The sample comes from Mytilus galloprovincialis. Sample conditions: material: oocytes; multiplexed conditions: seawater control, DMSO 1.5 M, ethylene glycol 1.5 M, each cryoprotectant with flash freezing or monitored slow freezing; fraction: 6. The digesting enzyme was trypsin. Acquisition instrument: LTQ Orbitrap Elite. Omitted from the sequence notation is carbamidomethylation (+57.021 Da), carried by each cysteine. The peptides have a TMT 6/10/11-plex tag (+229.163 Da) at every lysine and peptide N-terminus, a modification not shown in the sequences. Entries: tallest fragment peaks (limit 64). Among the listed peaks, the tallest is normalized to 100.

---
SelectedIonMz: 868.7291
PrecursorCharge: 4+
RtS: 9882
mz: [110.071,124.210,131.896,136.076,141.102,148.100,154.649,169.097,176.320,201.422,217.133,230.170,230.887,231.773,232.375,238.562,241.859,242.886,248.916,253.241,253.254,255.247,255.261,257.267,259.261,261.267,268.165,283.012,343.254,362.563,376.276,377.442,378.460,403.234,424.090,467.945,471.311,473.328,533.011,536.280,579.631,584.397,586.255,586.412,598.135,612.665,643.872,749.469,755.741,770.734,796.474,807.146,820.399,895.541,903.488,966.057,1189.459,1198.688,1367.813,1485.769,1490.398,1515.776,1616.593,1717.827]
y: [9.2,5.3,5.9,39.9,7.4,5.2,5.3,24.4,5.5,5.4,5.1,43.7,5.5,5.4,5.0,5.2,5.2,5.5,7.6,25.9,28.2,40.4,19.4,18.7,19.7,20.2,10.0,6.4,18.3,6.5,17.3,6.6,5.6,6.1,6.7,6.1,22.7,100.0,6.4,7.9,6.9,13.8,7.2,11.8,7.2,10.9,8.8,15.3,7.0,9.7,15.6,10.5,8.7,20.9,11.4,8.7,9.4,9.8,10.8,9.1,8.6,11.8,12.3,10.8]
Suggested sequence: LQLPDVPVIYHDNATYSTAQPAVYIPK - 90%
PTMs: only the fixed ones; Chemical formula: C156[13C]8H253N35[15N]2O45; Theoretical neutral mass: 3470.8855 Da; Precursor mass error: +0.5 ppm; Matched intensity: 41%; Cleavages seen: 10 of 26; Organism: Mytilus galloprovincialis; Precursor neutral mass: 3470.887 Da; Order taken from the database: P4-D5, P7-Y10, H11-V23
Fragment assignments: 473.328 is y(2) | 230.170 is intact tag | 136.076 is imm(Y) | 471.311 is b(2) | 895.541 is b(6) | 343.254 is b(1) | 376.276 is y(1) | 796.474 is b(5) | 749.469 is y(4) | 584.397 is b(3) | 586.412 is y(3) | 1367.813 is b(10) | 268.165 is int(PAV) | 110.071 is imm(H)